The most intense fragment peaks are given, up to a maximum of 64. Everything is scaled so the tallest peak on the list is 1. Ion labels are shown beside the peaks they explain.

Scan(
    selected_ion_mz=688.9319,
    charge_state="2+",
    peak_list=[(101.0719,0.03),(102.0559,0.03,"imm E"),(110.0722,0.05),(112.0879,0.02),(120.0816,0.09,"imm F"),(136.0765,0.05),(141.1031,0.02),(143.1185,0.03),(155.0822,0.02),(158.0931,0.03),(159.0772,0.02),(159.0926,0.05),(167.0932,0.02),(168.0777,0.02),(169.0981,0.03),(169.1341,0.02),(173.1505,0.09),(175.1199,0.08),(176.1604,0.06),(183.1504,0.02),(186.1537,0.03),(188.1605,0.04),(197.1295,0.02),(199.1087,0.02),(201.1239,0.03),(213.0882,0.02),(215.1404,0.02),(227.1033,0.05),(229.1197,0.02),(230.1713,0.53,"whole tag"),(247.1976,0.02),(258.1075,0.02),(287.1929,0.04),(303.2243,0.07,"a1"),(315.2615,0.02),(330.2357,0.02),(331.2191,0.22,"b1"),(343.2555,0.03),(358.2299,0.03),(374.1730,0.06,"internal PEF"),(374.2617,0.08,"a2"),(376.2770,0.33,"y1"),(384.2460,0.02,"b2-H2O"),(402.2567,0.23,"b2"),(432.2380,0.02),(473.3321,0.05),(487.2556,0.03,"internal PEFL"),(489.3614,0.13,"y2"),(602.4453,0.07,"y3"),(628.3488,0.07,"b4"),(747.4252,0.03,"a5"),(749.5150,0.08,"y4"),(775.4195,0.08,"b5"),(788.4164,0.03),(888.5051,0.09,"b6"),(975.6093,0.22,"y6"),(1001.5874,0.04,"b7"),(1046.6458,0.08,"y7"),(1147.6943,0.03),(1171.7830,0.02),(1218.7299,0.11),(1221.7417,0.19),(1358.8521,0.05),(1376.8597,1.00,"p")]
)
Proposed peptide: (+229.16)-TAPEFLIK(+229.16) (prob. 99%)
Monoisotopic mass: 1375.8481 Da; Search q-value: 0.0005; Protein's organism: Cupriavidus necator

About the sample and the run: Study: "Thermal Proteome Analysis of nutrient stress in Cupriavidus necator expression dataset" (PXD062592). Sample organism: Cupriavidus necator H16. Recorded for this sample: strain: H16; material: cells. Digestion protease: trypsin. Measurements were performed with Q Exactive as the instrument. Multiply charged fragments may be listed at their singly charged m/z, since the data were charge-deconvoluted.